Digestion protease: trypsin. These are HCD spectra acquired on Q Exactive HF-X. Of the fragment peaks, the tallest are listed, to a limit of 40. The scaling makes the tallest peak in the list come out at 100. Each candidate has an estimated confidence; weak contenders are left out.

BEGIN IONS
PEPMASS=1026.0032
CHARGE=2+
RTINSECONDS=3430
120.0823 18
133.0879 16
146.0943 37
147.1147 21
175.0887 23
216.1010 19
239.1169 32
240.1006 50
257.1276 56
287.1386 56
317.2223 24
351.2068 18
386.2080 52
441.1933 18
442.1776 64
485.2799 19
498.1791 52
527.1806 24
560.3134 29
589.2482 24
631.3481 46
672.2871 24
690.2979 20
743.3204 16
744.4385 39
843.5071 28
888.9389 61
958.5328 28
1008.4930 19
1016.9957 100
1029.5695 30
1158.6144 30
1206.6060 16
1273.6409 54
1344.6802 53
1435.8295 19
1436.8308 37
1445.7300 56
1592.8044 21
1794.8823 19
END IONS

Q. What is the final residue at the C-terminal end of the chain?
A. That is lysine (K).

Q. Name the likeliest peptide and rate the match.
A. QQW[Oxidation]FTADEADVLANEGLK, 90%

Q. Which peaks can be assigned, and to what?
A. 120.0823: imm F | 147.1147: y1 | 239.1169: b2-H2O | 240.1006: b2-NH3 | 257.1276: b2 | 317.2223: y3 | 441.1933: b3-H2O | 442.1776: b3-NH3 | 560.3134: y5 | 589.2482: b4-NH3 | 631.3481: y6 | 690.2979: b5-NH3 | 744.4385: y7 | 843.5071: y8 | 888.9389: y16-H2O^2 | 958.5328: y9 | 1016.9957: p-H2O^2 | 1029.5695: y10 | 1158.6144: y11 | 1273.6409: y12 | 1344.6802: y13 | 1445.7300: y14 | 1592.8044: y15 | 1794.8823: y16

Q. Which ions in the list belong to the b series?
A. b2.

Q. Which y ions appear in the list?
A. y1, y3, y5, y6, y7, y8, y9, y10, y11, y12, y13, y14, y15 and y16.

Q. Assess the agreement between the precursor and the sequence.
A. Computed m/z 1025.9895, giving +13.4 ppm error.

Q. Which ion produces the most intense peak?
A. The identity of the m/z 1016.9957 peak is p-H2O^2: the whole peptide after loss of water.